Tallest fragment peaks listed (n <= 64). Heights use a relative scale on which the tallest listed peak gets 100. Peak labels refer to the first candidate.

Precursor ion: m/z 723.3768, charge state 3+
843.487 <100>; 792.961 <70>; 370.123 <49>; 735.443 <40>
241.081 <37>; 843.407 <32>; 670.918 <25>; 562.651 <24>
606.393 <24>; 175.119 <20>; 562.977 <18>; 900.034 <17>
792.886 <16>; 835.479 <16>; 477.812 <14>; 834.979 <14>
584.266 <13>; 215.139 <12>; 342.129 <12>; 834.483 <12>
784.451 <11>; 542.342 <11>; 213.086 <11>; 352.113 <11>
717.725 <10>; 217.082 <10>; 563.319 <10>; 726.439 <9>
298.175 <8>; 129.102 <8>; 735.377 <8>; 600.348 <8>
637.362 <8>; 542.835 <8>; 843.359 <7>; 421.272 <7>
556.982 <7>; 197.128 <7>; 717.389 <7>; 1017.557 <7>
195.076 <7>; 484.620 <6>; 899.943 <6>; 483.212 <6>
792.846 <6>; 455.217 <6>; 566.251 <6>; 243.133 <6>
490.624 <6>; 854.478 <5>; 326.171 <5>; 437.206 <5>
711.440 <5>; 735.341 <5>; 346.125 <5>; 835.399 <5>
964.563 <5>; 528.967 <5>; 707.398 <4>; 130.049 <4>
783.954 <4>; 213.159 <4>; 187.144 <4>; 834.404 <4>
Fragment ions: 175.119 (y1 +R) | 421.272 (y7^2) | 477.812 (y8^2 +I) | 542.342 (y9^2 +E) | 606.393 (y10^2 +K) | 241.081 (b2 +(pyro)-QE) | 370.123 (b3 +E) | 483.212 (b4 +L) | 584.266 (b5 +T) | 352.113 (b3-18) | 566.251 (b5-18) | 213.086 (a2) | 342.129 (a3) | 455.217 (a4) | 346.125 (internal-TDE)
Best hit: (pyro)-QEELTDEEKEIINRVIAR
Conf.: confident, 99%
Chemical formula: C92H154N26O34
Mass error: -1.6 ppm
Explained intensity: 27%
Backbone bonds with an ion: 9 of 17
Protein's organism: Homo sapiens
Order taken from the database: Q1-E2, D6-E8, I12-A17

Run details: Organism(s): Homo sapiens. Sample details: clinical group: histologically normal; time: adult; material: frontal cortex; extract: basic reversed-phase peptide fractionation; method: basic reversed-phase fractionation, LTQ Orbitrap Elite; fraction: 21. Enzyme used for proteolysis: trypsin. Method used for fragmentation: HCD.